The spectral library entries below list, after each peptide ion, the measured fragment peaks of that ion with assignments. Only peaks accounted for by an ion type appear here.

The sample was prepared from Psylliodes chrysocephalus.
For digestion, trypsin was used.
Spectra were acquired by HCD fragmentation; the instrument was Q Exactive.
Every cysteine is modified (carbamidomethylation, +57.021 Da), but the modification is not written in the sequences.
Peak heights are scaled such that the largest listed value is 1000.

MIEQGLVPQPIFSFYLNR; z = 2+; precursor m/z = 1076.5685
mz:175.119 ab:22 "y1",
mz:183.149 ab:21 "internal PI-28",
mz:211.144 ab:20 "internal PI",
mz:217.137 ab:72 "a2",
mz:226.119 ab:43 "internal PQ",
mz:240.098 ab:29 "internal EQ-18",
mz:243.134 ab:26 "internal IE",
mz:245.132 ab:54 "b2",
mz:258.108 ab:40 "internal EQ",
mz:270.181 ab:29 "internal GLV",
mz:289.163 ab:14 "y2",
mz:297.119 ab:30 "internal EQG-18",
mz:299.172 ab:61 "internal QGL",
mz:315.130 ab:28 "internal EQG",
mz:339.203 ab:27 "internal QPI",
mz:374.174 ab:42 "b3",
mz:391.199 ab:15 "internal YLN",
mz:398.239 ab:30 "internal QGLV",
mz:402.249 ab:16 "y3",
mz:428.214 ab:45 "internal IEQG",
mz:436.259 ab:14 "internal PQPI",
mz:502.231 ab:26 "b4",
mz:541.240 ab:17 "b5-18",
mz:542.224 ab:22 "b5-17",
mz:559.254 ab:97 "b5",
mz:565.309 ab:31 "y4",
mz:644.345 ab:68 "a6",
mz:654.328 ab:20 "b6-18",
mz:655.313 ab:26 "b6-17",
mz:672.339 ab:107 "b6",
mz:691.364 ab:15 "y11(2+)",
mz:712.375 ab:15 "y5",
mz:743.413 ab:24 "a7",
mz:753.398 ab:20 "b7-18",
mz:771.410 ab:54 "b7",
mz:799.411 ab:37 "y6",
mz:946.479 ab:38 "y7",
mz:1156.616 ab:125 "y9",
mz:1284.679 ab:21 "y10",
mz:1364.705 ab:33 "y11-17",
mz:1381.728 ab:1000 "y11",
mz:1480.796 ab:127 "y12",
mz:1593.892 ab:22 "y13",
mz:1650.903 ab:46 "y14"
Match confidence: firm, 99%

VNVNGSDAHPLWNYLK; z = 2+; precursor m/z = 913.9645
mz:129.102 ab:159 "y1-18",
mz:130.086 ab:114 "y1-17",
mz:136.076 ab:97 "immonium Y",
mz:147.113 ab:189 "y1",
mz:186.124 ab:102 "a2",
mz:197.092 ab:105 "b2-17",
mz:214.119 ab:1000 "b2",
mz:242.185 ab:41 "y2-18",
mz:249.160 ab:45 "internal YL-28",
mz:260.197 ab:271 "y2",
mz:277.154 ab:24 "internal YL",
mz:313.187 ab:166 "b3",
mz:328.159 ab:22 "internal NVN",
mz:423.259 ab:139 "y3",
mz:427.229 ab:36 "b4",
mz:484.252 ab:21 "b5",
mz:520.278 ab:21 "y4-17",
mz:537.302 ab:168 "y4",
mz:674.328 ab:79 "internal PLWNY",
mz:686.310 ab:60 "b7",
mz:694.320 ab:41 "b13-17(2+)",
mz:700.849 ab:90 "y12(2+)",
mz:702.839 ab:45 "b13(2+)",
mz:703.342 ab:46 "b13(2+) M+1",
mz:723.386 ab:175 "y5",
mz:749.359 ab:40 "y13-17(2+)",
mz:757.347 ab:63 "b8",
mz:757.874 ab:199 "y13(2+)",
mz:784.356 ab:20 "b14(2+)",
mz:787.412 ab:20 "internal PLWNYL",
mz:798.895 ab:38 "y14-17(2+)",
mz:807.410 ab:200 "y14(2+)",
mz:836.459 ab:51 "y6",
mz:855.917 ab:46 "y15-17(2+)",
mz:864.428 ab:130 "y15(2+)",
mz:866.412 ab:161 "a9",
mz:877.384 ab:57 "b9-17",
mz:894.407 ab:243 "b9",
mz:904.952 ab:70 "precursor-18(2+)",
mz:905.452 ab:221 "precursor-17(2+)",
mz:916.490 ab:21 "y7-17",
mz:933.520 ab:854 "y7",
mz:1070.581 ab:137 "y8",
mz:1104.534 ab:68 "b11",
mz:1141.624 ab:121 "y9",
mz:1256.637 ab:96 "y10",
mz:1290.623 ab:68 "b12",
mz:1343.658 ab:68 "y11",
mz:1400.694 ab:219 "y12",
mz:1404.659 ab:50 "b13",
mz:1497.705 ab:51 "y13-17",
mz:1514.743 ab:228 "y13",
mz:1567.708 ab:61 "b14",
mz:1613.795 ab:49 "y14",
mz:1680.805 ab:47 "b15"
Match confidence: firm, 99%

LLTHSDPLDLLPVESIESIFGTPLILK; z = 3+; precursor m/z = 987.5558
mz:211.144 ab:64 "internal PL",
mz:229.119 ab:36 "internal LD",
mz:243.135 ab:38 "internal IE",
mz:260.197 ab:156 "y2",
mz:312.156 ab:61 "internal ESI-18",
mz:324.228 ab:74 "internal LLP",
mz:326.171 ab:301 "internal DPL",
mz:330.167 ab:23 "internal ESI",
mz:369.217 ab:21 "internal GTPL",
mz:373.279 ab:72 "y3",
mz:413.203 ab:158 "internal SDPL",
mz:437.313 ab:23 "internal PLIL",
mz:439.253 ab:45 "internal PLDL",
mz:496.756 ab:102 "b9(2+)",
mz:526.291 ab:53 "internal PVESI",
mz:553.298 ab:118 "b10(2+)",
mz:583.419 ab:323 "y5",
mz:609.841 ab:64 "b11(2+)",
mz:655.328 ab:94 "internal PVESIE",
mz:658.368 ab:23 "b12(2+)",
mz:667.342 ab:109 "b6",
mz:684.468 ab:97 "y6",
mz:741.489 ab:331 "y7",
mz:806.936 ab:56 "b15-18(2+)",
mz:877.479 ab:47 "b8",
mz:888.561 ab:541 "y8",
mz:971.513 ab:22 "b18-18(2+)",
mz:992.505 ab:252 "b9",
mz:1001.638 ab:106 "y9",
mz:1088.679 ab:209 "y10",
mz:1105.587 ab:370 "b10",
mz:1190.671 ab:56 "a11",
mz:1199.705 ab:54 "y11-18",
mz:1217.718 ab:298 "y11",
mz:1218.678 ab:1000 "b11",
mz:1330.798 ab:48 "y12",
mz:1414.790 ab:56 "b13",
mz:1417.830 ab:73 "y13",
mz:1543.831 ab:46 "b14",
mz:1546.872 ab:59 "y14",
mz:1612.862 ab:38 "b15-18",
mz:1742.995 ab:107 "y16"
Match confidence: firm, 99%

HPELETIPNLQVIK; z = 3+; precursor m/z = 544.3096
mz:129.102 ab:292 "y1-18",
mz:130.086 ab:155 "y1-17",
mz:147.113 ab:283 "y1",
mz:235.118 ab:379 "b2",
mz:260.196 ab:143 "y2",
mz:325.188 ab:158 "internal IPN",
mz:340.183 ab:37 "internal PEL",
mz:341.219 ab:97 "internal LQV",
mz:345.167 ab:109 "b6-18(2+)",
mz:346.149 ab:159 "b3-18",
mz:354.169 ab:30 "b6(2+)",
mz:397.741 ab:47 "y7-17(2+)",
mz:406.255 ab:727 "y7(2+)",
mz:453.246 ab:292 "internal PNLQ",
mz:469.229 ab:39 "internal PELE",
mz:477.245 ab:130 "b4",
mz:487.323 ab:51 "y4",
mz:588.271 ab:50 "b5-18",
mz:600.405 ab:128 "y5",
mz:606.287 ab:283 "b5",
mz:679.344 ab:95 "a6",
mz:707.335 ab:473 "b6",
mz:714.449 ab:227 "y6",
mz:811.505 ab:1000 "y7",
mz:820.416 ab:116 "b7"
Match confidence: firm, 99%

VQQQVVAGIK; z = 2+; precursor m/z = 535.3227
mz:84.045 ab:78 "immonium Q-17",
mz:84.081 ab:120 "immonium K-17",
mz:86.097 ab:788 "immonium L/I",
mz:101.071 ab:180 "immonium Q",
mz:129.102 ab:230 "y1-18",
mz:130.086 ab:115 "y1-17",
mz:147.113 ab:243 "y1",
mz:200.140 ab:123 "a2",
mz:211.108 ab:421 "b2-17",
mz:228.134 ab:1000 "b2",
mz:300.192 ab:31 "y3-17",
mz:317.217 ab:218 "y3",
mz:338.184 ab:42 "b3-18",
mz:339.164 ab:153 "b3-17",
mz:356.193 ab:143 "b3",
mz:388.254 ab:391 "y4",
mz:455.259 ab:24 "internal QQVV",
mz:467.225 ab:46 "b4-17",
mz:484.252 ab:31 "b4",
mz:485.786 ab:46 "y9(2+)",
mz:487.324 ab:312 "y5",
mz:566.295 ab:80 "b5-17",
mz:583.322 ab:34 "b5",
mz:586.391 ab:249 "y6",
mz:697.420 ab:98 "y7-17",
mz:714.451 ab:283 "y7",
mz:825.485 ab:269 "y8-17",
mz:842.511 ab:746 "y8",
mz:953.543 ab:157 "y9-17"
Match confidence: firm, 99%